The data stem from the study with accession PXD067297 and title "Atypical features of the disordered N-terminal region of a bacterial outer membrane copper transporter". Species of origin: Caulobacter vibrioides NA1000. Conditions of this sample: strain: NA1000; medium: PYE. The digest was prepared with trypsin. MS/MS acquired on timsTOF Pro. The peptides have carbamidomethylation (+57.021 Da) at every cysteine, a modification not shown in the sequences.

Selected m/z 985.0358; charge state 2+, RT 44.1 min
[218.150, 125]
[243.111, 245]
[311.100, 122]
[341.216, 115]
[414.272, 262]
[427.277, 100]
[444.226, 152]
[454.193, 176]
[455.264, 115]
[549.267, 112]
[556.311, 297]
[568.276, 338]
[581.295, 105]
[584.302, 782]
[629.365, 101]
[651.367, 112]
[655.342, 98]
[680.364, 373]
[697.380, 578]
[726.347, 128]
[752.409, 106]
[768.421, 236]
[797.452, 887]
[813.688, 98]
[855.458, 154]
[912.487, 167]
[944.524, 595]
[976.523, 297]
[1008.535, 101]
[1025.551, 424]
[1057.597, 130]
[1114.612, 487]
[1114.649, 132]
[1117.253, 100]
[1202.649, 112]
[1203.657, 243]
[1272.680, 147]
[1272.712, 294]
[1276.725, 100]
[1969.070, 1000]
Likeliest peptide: VENGAIIASGLFPATNPVAK
Match confidence: 0.99
Other candidates: none close
Modified residues: none
Elemental formula: C89H145N23O27
Error: -5.6 ppm
Share of listed intensity explained: 71%
Cleavages seen: 10 of 19
From protein: TonB-dependent outer membrane receptor (CCNA_01149, A0A0H3C8R7)
Residues whose order the peaks leave open: V1-I6, P13-A14, T15-N16, P17-V18, A19-K20
What each peak is: y2 (218.150), y4 (414.272), y6 (629.365), y8 (797.452), y9 (944.524), y10 (1057.597), y11 (1114.612), y13 (1272.680), b6 (584.302), b7 (697.380), b8 (768.421), b9 (855.458), b10 (912.487), b11 (1025.551), b5-NH3 (454.193), b7-NH3 (680.364), b11-NH3 (1008.535), a6 (556.311), parent-NH3++ (976.523), parent (1969.070)